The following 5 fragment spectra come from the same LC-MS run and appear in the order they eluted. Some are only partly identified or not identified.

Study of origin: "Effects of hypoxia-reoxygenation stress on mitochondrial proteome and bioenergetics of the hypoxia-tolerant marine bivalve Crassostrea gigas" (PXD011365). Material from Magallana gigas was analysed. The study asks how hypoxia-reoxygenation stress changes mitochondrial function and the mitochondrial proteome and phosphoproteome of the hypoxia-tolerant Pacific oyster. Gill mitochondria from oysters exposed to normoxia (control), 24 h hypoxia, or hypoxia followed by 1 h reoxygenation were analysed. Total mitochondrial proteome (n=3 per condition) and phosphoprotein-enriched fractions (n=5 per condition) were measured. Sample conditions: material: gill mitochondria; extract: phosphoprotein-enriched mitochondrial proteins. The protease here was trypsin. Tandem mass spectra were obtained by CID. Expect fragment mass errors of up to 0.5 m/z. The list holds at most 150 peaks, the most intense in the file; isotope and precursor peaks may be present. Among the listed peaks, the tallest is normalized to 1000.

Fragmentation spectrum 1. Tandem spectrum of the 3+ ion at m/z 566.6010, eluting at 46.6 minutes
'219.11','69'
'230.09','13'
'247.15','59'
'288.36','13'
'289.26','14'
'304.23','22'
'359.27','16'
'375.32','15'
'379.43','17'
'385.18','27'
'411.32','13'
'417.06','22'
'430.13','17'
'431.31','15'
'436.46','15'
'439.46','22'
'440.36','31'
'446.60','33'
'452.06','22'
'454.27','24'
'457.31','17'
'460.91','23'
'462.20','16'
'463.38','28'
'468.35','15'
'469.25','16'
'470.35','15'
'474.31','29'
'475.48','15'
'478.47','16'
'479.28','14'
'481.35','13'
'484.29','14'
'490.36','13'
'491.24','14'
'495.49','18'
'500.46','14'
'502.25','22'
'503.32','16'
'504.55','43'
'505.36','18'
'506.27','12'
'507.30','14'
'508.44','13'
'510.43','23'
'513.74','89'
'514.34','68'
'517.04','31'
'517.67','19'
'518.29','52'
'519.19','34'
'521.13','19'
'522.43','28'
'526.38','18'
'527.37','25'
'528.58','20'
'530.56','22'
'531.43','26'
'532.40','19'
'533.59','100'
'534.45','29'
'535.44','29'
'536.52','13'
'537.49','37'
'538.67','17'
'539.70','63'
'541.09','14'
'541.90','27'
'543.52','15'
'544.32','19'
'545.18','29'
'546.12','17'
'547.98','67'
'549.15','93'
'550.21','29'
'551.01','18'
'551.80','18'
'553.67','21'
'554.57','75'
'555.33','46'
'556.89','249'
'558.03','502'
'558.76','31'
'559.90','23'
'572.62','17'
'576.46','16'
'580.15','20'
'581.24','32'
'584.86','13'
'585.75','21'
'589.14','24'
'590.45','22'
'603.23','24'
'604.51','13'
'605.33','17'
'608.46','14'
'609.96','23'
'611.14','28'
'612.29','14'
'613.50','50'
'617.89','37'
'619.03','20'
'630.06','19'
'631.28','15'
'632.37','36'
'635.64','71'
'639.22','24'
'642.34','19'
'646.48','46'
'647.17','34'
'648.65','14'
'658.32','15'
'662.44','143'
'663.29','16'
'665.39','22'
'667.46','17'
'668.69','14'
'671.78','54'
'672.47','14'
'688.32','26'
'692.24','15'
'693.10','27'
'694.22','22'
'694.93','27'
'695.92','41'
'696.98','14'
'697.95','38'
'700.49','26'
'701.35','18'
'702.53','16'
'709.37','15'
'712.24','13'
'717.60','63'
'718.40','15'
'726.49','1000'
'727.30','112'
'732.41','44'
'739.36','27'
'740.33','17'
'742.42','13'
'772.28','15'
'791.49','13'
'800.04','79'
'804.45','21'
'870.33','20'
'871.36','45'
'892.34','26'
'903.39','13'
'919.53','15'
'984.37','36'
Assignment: VFGANKN[Deamidated]SPSDYQGGR
Confidence in the match: probable
Other possibilities: VFGAN[Deamidated]KNSPSDYQGGR (unlikely)
Modified residues: deamidation on N7
Molecular formula: C72H108N22O26
Residues the ladder does not order: N5-N7, S8-R16
Fragment matches (best match):
- b2, 247.15
- b3, 304.23
- y15+++, 533.59
- y12++, 662.44
- y14++, 726.49
- b7, 732.41

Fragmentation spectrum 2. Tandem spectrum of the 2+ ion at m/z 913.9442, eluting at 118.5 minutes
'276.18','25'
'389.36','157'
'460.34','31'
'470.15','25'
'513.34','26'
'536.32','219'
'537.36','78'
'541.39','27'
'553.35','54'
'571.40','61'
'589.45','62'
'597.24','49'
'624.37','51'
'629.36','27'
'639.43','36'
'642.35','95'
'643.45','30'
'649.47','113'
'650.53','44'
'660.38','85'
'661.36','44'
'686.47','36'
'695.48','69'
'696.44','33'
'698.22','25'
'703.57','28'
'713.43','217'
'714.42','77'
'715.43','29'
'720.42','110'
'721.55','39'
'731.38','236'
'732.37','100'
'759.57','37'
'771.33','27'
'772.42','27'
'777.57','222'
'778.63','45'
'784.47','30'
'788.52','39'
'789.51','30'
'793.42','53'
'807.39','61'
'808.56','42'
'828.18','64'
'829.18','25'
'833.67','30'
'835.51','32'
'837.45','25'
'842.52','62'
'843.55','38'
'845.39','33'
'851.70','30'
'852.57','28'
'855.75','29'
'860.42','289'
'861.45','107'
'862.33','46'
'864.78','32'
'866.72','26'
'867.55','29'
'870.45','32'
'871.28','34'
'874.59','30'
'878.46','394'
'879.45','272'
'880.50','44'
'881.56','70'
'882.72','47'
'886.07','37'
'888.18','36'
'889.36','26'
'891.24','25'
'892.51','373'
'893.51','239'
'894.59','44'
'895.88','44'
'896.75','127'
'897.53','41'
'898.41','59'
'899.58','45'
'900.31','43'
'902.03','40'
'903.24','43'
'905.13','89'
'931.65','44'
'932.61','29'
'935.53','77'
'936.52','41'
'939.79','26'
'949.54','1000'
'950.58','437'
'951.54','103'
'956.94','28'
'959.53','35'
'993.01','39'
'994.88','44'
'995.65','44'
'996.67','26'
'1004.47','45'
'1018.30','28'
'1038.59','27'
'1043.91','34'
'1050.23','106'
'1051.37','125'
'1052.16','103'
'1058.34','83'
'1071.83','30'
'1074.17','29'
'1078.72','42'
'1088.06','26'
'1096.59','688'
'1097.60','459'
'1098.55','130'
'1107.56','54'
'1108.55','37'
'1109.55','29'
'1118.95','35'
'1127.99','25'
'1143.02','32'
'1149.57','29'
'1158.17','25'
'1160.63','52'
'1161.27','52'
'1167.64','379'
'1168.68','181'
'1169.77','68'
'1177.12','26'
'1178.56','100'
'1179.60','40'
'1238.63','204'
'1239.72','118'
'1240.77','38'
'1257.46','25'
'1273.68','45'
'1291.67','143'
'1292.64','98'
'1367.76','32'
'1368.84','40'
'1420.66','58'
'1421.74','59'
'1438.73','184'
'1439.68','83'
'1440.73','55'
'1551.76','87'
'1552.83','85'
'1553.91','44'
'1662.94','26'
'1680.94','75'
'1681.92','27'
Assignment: ATSEAEAAFGN[Deamidated]GALFLEK
Confidence in the match: confident
Other possibilities: none close
Modified residues: deamidation on N11
Molecular formula: C81H123N19O29
Residues the ladder does not order: A1-A5, F15-L16
Fragment matches:
- y2, 276.18
- y3 or b4, 389.36
- b5, 460.34
- y4, 536.32
- y4 iso1, 537.36
- b7-H2O, 642.35
- b7-H2O iso1, 643.45
- y5, 649.47
- y5 iso1, 650.53
- b7, 660.38
- b7 iso1, 661.36
- b8-H2O, 713.43
- b8-H2O iso1, 714.42
- y6, 720.42
- y6 iso1, 721.55
- b8, 731.38
- b8 iso1, 732.37
- y7, 777.57
- y7 iso1, 778.63
- b9-H2O, 860.42
- b9-H2O iso1, 861.45
- b9, 878.46
- b9 iso1, 879.45
- y8, 892.51
- y8 iso1, 893.51
- precursor-H2O++, 905.13
- b10, 935.53
- b10 iso1, 936.52
- y9, 949.54
- y9 iso1, 950.58
- y10, 1096.59
- y10 iso1, 1097.60
- b12, 1107.56
- b12 iso1, 1108.55
- b13-H2O, 1160.63
- y11, 1167.64
- y11 iso1, 1168.68
- b13, 1178.56
- b13 iso1, 1179.60
- y12, 1238.63
- y12 iso1, 1239.72
- b14-H2O, 1273.68
- b14, 1291.67
- b14 iso1, 1292.64
- y13, 1367.76
- b15-H2O, 1420.66
- y14 or b15, 1438.73
- b16, 1551.76
- b16 iso1, 1552.83
- b17, 1680.94
- b17 iso1, 1681.92

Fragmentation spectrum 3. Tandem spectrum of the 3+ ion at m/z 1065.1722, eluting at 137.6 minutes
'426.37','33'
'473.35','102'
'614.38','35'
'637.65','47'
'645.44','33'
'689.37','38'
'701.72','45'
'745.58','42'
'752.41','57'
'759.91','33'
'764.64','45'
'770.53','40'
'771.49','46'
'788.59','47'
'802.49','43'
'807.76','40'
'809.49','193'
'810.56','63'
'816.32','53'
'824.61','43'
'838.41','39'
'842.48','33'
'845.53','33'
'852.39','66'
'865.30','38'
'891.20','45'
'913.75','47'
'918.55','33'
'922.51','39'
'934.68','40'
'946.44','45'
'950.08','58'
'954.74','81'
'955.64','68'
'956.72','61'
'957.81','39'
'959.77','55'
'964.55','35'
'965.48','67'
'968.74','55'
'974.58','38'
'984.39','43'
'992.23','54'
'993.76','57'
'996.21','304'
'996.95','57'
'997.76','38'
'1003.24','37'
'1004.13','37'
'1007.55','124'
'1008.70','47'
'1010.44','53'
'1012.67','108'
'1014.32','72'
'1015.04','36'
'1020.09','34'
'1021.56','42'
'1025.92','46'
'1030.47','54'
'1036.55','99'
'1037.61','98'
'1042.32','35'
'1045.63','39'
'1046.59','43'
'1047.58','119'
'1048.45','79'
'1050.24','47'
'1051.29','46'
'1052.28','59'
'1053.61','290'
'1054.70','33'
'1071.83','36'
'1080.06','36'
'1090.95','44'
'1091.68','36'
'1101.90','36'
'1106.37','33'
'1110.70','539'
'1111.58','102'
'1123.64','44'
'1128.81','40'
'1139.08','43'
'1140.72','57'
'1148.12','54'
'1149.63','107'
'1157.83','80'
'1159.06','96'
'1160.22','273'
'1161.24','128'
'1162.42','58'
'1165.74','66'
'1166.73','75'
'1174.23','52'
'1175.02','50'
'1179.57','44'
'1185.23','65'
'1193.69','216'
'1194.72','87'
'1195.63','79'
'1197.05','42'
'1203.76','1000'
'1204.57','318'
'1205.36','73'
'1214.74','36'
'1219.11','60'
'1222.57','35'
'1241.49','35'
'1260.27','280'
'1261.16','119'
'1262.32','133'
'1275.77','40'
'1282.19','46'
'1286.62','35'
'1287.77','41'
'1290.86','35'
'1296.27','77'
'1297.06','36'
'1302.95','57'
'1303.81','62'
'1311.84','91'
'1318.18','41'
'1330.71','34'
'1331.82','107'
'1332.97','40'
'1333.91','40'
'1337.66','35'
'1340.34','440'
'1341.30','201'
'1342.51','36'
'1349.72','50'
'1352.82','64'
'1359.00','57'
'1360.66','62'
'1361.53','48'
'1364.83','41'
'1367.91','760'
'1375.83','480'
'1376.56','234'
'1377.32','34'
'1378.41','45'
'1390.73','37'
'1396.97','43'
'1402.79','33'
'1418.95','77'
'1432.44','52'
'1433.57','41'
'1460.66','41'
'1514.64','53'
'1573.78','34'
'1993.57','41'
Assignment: GVSSIAC[Carbamidomethyl]ISVNDPFVMDAWGENQGAN[Deamidated]GKIR
Confidence in the match: likely
Other possibilities: GVSSIAC[Carbamidomethyl]ISVNDPFVMDAWGEN[Deamidated]QGANGKIR (unlikely); GVSSIAC[Carbamidomethyl]ISVNDPFVMDAWGENQ[Deamidated]GANGKIR (unlikely)
Taxon: Magallana gigas
Fragment matches (best match):
- y4, 473.35
- b10, 974.58
- y18++, 996.21
- y19++, 1053.61
- y20++, 1110.70
- y21++, 1160.22
- y22++, 1203.76
- y23++, 1260.27
- y12, 1330.71
- y24++, 1340.34
- y25++, 1375.83

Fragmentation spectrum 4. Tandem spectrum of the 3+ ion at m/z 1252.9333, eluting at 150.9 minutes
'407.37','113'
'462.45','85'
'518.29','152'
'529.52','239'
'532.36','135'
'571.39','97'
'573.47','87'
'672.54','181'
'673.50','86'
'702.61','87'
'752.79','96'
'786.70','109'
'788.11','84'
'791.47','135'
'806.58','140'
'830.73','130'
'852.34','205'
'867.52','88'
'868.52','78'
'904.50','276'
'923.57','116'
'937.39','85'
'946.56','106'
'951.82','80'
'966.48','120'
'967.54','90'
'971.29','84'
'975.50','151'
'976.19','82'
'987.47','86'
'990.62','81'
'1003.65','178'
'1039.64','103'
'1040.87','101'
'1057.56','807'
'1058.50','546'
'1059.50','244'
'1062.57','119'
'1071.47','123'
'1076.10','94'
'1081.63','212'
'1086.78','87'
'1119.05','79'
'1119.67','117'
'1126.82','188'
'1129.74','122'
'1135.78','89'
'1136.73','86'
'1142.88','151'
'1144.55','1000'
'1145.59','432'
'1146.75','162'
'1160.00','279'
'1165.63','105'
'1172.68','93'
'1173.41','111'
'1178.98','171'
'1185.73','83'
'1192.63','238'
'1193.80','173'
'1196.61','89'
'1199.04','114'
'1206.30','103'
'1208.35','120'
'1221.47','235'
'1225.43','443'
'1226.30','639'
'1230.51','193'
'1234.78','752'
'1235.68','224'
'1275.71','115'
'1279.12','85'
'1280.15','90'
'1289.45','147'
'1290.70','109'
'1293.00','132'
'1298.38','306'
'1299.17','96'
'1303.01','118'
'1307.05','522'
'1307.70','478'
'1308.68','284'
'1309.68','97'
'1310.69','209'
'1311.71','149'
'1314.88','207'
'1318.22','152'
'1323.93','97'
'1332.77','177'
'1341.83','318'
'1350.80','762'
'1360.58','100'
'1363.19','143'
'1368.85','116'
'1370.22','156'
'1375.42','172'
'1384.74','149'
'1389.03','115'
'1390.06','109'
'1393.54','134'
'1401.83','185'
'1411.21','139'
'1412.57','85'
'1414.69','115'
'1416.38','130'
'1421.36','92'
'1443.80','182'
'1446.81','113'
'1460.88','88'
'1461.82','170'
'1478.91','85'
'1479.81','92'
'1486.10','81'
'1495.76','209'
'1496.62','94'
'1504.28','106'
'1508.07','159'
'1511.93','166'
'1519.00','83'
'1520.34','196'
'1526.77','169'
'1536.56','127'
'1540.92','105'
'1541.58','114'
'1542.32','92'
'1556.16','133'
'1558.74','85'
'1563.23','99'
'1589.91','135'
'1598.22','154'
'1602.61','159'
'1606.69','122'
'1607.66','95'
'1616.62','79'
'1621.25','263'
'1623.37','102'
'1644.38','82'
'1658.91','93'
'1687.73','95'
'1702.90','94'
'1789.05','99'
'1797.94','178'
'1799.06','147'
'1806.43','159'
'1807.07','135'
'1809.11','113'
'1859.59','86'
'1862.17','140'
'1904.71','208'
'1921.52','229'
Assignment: VIDSFDGTTSLN[Deamidated]EVQSILSSQNLYSPGPC[Carbamidomethyl]EPATTK
Confidence in the match: unlikely
Other possibilities: VIDSFDGTTSLNEVQ[Deamidated]SILSSQNLYSPGPC[Carbamidomethyl]EPATTK (unlikely); VIDSFDGTTSLNEVQSILSSQ[Deamidated]NLYSPGPC[Carbamidomethyl]EPATTK (unlikely); VIDSFDGTTSLNEVQSILSSQN[Deamidated]LYSPGPC[Carbamidomethyl]EPATTK (unlikely)
Fragment matches (best match):
- y7, 806.58
- b17++, 904.50
- y18++, 975.50
- y10, 1057.56
- y10 iso1, 1058.50
- y11, 1144.55
- y11 iso1, 1145.59
- b23++, 1225.43
- b24-H2O++, 1298.38
- b24++, 1307.05
- y12, 1307.70
- y12 iso1, 1308.68
- b25-H2O++, 1341.83
- b25++, 1350.80
- y26++, 1411.21
- y27++ or b14-H2O, 1461.82
- b14, 1479.81
- y29++, 1540.92
- y30++, 1598.22

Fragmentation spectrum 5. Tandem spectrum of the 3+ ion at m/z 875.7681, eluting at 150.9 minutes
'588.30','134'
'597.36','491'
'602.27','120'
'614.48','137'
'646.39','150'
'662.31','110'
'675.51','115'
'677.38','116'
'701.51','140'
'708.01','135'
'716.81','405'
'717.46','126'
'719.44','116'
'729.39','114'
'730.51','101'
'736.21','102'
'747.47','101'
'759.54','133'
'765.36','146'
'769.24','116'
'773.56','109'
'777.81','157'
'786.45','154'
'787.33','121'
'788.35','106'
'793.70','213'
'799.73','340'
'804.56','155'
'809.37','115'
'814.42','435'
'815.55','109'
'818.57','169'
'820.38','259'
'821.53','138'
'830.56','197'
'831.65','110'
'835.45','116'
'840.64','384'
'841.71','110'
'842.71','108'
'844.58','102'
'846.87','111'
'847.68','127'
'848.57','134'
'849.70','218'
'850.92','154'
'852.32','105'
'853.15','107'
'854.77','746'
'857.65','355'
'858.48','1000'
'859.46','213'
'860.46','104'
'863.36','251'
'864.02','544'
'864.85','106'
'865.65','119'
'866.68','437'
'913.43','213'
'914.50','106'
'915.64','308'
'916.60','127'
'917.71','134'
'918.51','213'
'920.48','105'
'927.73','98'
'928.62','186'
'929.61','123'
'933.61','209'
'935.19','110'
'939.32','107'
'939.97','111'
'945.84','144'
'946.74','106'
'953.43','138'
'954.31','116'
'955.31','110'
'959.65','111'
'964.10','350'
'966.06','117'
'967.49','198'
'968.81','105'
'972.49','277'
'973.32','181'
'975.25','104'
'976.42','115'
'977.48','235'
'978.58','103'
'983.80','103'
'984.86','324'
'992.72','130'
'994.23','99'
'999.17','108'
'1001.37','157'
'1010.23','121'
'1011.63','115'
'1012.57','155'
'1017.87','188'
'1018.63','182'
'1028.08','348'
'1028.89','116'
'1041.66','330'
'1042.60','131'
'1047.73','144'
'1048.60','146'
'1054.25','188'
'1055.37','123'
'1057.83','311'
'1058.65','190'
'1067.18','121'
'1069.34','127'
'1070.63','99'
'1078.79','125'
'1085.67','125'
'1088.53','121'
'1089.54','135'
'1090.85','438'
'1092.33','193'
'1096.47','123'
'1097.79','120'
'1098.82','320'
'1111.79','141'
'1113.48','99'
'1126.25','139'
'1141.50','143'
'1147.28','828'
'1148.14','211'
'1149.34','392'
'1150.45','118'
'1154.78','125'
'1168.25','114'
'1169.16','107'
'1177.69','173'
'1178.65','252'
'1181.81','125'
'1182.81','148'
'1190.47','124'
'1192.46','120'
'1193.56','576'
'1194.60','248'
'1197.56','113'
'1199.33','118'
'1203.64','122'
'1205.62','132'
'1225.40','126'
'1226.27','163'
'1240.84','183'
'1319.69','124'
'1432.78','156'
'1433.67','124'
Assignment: not identified